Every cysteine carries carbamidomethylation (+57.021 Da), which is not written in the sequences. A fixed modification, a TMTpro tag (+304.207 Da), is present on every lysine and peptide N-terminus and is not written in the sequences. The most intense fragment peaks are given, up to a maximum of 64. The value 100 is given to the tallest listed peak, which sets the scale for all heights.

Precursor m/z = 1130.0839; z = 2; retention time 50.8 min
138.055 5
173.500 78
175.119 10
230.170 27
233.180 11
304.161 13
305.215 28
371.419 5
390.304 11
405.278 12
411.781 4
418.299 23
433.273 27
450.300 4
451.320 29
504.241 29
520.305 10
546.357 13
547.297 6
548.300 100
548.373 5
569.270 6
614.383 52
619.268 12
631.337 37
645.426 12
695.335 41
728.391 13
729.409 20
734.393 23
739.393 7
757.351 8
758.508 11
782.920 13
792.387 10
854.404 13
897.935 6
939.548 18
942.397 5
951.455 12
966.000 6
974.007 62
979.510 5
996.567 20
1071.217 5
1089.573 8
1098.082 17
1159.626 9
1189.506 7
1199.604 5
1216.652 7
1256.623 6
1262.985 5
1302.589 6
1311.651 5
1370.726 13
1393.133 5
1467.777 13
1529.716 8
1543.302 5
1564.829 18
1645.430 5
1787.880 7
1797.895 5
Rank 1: QDM[+15.9949]PPPGGYGPIDYK [0.99]
Chemical formula: C90[13C]14H157N19[15N]4O30S; Theoretical neutral mass: 2258.1539 Da; Precursor error: -0.3 ppm; Explained intensity: 54%; Precursor neutral mass: 2258.153 Da
Annotated peaks: 305.215 intact tag; 405.278 a1; 433.273 b1; 451.320 y1; 520.305 a2; 548.300 b2; 569.270 int. PPPGGY; 614.383 y2; 631.337 b3-CH4SO; 695.335 b3; 728.391 b4-CH4SO; 729.409 y3; 734.393 y11++; 782.920 y12++; 792.387 b4; 939.548 y5; 979.510 b7-CH4SO; 996.567 y6; 1098.082 parent-CH4SO++; 1159.626 y7; 1199.604 b9-CH4SO; 1216.652 y8; 1256.623 b10-CH4SO; 1370.726 y10; 1467.777 y11; 1564.829 y12

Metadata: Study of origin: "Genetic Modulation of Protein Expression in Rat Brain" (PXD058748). The origin of the sample is Rattus norvegicus. Experimental condition: material: whole brain. Protease for the digest: trypsin. Acquisition details: instrument Orbitrap Fusion, fragmentation HCD.